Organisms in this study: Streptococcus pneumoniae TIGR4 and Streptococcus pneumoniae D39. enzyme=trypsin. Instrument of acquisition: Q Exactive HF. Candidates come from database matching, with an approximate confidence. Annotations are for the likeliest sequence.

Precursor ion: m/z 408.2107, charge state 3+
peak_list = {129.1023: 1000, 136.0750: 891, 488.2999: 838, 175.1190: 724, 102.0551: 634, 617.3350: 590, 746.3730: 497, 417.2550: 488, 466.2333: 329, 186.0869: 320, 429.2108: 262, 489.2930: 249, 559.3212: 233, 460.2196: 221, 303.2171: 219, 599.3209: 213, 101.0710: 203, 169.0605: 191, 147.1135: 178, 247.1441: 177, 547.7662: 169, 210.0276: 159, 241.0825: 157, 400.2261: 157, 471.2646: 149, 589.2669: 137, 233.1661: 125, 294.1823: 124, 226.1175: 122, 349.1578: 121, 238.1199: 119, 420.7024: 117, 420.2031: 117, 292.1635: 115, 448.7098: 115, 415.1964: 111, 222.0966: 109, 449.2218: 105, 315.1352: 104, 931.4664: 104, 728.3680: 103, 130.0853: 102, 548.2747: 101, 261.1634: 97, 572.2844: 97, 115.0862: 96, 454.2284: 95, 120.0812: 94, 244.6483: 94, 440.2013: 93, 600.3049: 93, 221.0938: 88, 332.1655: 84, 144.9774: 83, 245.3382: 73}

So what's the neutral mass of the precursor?
With 1.00728 as the proton mass, (m/z − 1.00728) × 3 = 1221.610 Da.

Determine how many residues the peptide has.
It has 10 residues.

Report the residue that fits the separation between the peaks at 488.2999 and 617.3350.
Peak-to-peak difference 129.0351; matches glutamate (E), residue mass 129.0426.

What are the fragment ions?
y_1 +R 175.1190 | y_2 +K 303.2171 | y_3 +N 417.2550 | y_4 +A 488.2999 | y_4++ 244.6483 | y_5 +E 617.3350 | y_6 +E 746.3730 | y_8 +GQ 931.4664 | y_8++ 466.2333 | y_9++ +Y 547.7662 | b_2 +KY 292.1635 | y_3-NH3 400.2261 | y_4-NH3 471.2646 | y_5-H2O 599.3209 | y_5-NH3 600.3049 | y_6-H2O 728.3680 | y_7-NH3++ 429.2108 | b_3-NH3 332.1655 | b_4-NH3 460.2196 | b_5-NH3 589.2669 | GQ internal 186.0869 | YG internal 221.0938 | imm. Q 101.0710 | imm. E 102.0551 | imm. Y 136.0750

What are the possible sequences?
{"KYGQEEANKR": "firm, 99%"}